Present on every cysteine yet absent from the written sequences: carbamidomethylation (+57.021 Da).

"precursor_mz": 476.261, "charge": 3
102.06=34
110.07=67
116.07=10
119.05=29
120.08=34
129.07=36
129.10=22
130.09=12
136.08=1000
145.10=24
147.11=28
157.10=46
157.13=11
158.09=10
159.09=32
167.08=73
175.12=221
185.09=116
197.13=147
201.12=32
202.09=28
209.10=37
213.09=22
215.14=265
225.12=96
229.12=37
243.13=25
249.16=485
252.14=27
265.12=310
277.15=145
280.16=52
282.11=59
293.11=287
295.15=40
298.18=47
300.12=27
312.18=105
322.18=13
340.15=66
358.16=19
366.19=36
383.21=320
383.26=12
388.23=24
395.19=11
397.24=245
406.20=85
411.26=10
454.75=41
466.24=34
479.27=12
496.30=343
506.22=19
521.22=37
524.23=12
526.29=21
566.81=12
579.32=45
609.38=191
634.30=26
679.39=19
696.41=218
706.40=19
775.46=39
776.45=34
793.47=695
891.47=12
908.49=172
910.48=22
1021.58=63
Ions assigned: 175.12 = y1, 312.18 = y2, 383.21 = y3, 496.30 = y4, 609.38 = y5, 696.41 = y6, 793.47 = y7, 397.24 = y7^2, 908.49 = y8, 454.75 = y8^2, 1021.58 = y9, 277.15 = b2, 406.20 = b3, 634.30 = b5, 158.09 = y1-NH3, 295.15 = y2-NH3, 366.19 = y3-NH3, 479.27 = y4-NH3, 679.39 = y6-NH3, 775.46 = y7-H2O, 776.45 = y7-NH3, 388.23 = y7-H2O^2, 891.47 = y8-NH3, 566.81 = y10-H2O^2, 249.16 = a2, 157.10 = internal PS-CO, 167.08 = internal PS-H2O, 185.09 = internal PS, 201.12 = internal SL, 209.10 = internal AH, 213.09 = internal DP, 215.14 = internal EI-CO, 225.12 = internal EI-H2O, 229.12 = internal ID, 243.13 = internal EI, 265.12 = internal YE-CO, 280.16 = internal PSL-H2O, 282.11 = internal DPS-H2O, 293.11 = internal YE, 298.18 = internal PSL, 300.12 = internal DPS, 340.15 = internal EID-H2O, 358.16 = internal EID, 411.26 = internal PSLL, 521.22 = internal YEID, 102.06 = imm E, 110.07 = imm H, 136.08 = imm Y
Interpretation: IYEIDPSLLAHR
Chance of being right: 0.99
Matched intensity: 91% | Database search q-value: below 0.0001

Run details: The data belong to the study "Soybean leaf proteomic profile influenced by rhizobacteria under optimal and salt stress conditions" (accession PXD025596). The biological source of the sample is Glycine max. Recorded for this sample: material: leaf; setting: growth chamber, vermiculite; time: 28 days after planting. Enzyme used for proteolysis: trypsin. Instrument = Q Exactive HF.